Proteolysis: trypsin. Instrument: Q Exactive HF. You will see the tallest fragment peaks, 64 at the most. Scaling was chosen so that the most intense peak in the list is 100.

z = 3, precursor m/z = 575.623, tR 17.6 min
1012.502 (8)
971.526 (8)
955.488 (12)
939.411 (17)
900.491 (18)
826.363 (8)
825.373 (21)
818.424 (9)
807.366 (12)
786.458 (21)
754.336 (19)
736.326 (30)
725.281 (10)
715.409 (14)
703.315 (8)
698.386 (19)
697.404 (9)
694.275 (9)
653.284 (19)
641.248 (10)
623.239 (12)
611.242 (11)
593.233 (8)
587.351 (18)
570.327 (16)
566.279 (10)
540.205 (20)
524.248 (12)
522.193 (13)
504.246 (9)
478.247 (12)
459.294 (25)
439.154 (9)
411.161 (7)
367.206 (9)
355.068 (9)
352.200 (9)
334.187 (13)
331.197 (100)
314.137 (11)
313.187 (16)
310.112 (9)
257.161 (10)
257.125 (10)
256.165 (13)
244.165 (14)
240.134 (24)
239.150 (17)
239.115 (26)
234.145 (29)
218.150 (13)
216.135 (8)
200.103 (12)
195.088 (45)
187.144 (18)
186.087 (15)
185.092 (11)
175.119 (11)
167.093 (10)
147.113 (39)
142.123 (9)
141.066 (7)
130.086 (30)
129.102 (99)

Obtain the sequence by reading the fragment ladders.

Precursor m/z 575.623, charge 3+, neutral mass 1723.847 Da.

y ions, from the C-terminus, starting at water plus a proton (19.018):
y1 147.113: +128.095 = K
y2 234.145: +87.032 = S
y3 331.197: +97.052 = P
y4 459.294: +128.097 = K
y5 587.351: +128.057 = Q
y6 715.409: +128.058 = Q
y8 900.491: +185.082 = maybe A + N, or G + Q; order not shown
y9 971.526: +71.035 = A
Delta mass, final y ion to intact peptide (MH+): 753.33 = a stretch that the mass alone does not identify

Start at 1.007 (a proton) and follow the b series from the N-terminus:
b? 352.200: +351.193 = a stretch that the mass alone does not identify
b? 524.248: +172.048 = maybe D + G; order not shown
b? 653.284: +129.036 = E
b? 754.336: +101.052 = T
b? 825.373: +71.037 = A
b? 939.411: +114.038 = N

Joining the ladders at b 939.411 and y 715.409: 71.04 = A

Result: [351.193 Da][172.048 Da]ETANAQQKPSK, incomplete where a mass is shown.

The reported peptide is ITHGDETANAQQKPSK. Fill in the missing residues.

- ITH: calculated 351.191, observed 351.193
- GD: calculated 172.048, observed 172.048
Peptide mass: 1723.849 Da (calculated).

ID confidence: 99%
What each peak is:
129.102	y1-H2O
130.086	y1-NH3
147.113	y1
167.093	HG-CO internal
185.092	PS internal
186.087	AN internal
187.144	a2
195.088	HG internal
200.103	AQ internal
216.135	y2-H2O
234.145	y2
239.115	TH internal
257.125	QQ internal
257.161	QK internal
310.112	HGD internal
313.187	y3-H2O
331.197	y3
334.187	b3-H2O
352.200	b3
411.161	THGD internal
439.154	HGDE internal
459.294	y4
504.246	y14+++
524.248	b5
570.327	y5-NH3
587.351	y5
653.284	b6
697.404	y6-H2O
698.386	y6-NH3
715.409	y6
736.326	b7-H2O
754.336	b7
807.366	b8-H2O
825.373	b8
900.491	y8
939.411	b9
971.526	y9